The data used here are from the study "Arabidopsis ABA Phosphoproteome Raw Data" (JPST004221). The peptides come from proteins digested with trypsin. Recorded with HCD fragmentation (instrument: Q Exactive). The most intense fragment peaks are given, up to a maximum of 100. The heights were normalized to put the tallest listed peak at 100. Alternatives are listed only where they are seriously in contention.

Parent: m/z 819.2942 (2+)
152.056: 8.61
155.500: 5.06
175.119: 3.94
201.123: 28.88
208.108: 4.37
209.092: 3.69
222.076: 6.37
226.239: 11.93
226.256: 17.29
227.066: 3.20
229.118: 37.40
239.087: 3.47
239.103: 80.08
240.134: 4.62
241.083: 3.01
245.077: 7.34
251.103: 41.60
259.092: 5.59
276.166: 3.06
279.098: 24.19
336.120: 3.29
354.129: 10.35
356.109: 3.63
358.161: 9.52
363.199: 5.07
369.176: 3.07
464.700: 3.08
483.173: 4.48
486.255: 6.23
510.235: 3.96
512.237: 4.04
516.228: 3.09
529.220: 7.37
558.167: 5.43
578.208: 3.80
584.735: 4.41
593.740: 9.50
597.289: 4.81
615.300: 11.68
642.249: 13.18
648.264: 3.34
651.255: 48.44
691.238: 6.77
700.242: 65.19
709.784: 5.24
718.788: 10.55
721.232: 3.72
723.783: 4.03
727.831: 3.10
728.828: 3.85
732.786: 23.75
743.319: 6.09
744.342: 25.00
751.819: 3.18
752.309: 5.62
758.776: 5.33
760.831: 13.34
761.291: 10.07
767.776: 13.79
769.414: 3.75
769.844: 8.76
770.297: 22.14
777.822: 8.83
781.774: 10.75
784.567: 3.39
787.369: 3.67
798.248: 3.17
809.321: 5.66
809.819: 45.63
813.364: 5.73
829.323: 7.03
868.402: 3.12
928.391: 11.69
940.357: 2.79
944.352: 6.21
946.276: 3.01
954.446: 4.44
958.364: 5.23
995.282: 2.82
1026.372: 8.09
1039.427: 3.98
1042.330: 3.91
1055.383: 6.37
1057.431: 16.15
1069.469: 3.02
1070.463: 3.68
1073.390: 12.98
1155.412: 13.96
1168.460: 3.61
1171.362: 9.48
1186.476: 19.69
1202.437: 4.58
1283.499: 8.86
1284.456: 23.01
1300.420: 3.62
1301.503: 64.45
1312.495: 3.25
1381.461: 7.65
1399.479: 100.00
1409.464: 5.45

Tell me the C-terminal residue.
G = glycine.

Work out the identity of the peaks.
239.10 = y2, 354.13 = y3, 483.17 = y4, 1409.46 = y11, 229.12 = b2, 358.16 = b3, 486.26 = b4, 615.30 = b5, 744.34 = b6, 1026.37 = b8, 1155.41 = b9, 578.21 = b9^2+, 1284.46 = b10, 1399.48 = b11, 700.24 = b11^2+, 781.77 = b12^2+, 336.12 = y3-18, 597.29 = b5-18, 813.36 = b7-98, 928.39 = b8-98, 464.70 = b8-98^2+, 1057.43 = b9-98, 529.22 = b9-98^2+, 1186.48 = b10-98, 593.74 = b10-98^2+, 1301.50 = b11-98, 1381.46 = b11-18, 651.26 = b11-98^2+, 691.24 = b11-18^2+, 732.79 = b12-98^2+, 201.12 = a2, 770.30 = parent-98^2+, 227.07 = internal-DE-18, 241.08 = internal-EE-18, 245.08 = internal-DE, 251.10 = internal-DY-28, 259.09 = internal-EE, 279.10 = internal-DY, 516.23 = internal-EEKE

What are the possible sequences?
- VEEKEES(ph)DEEDYG: secure

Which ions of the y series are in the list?
y2, y3, y4 and y11.

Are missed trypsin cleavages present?
After K4; 1 in total.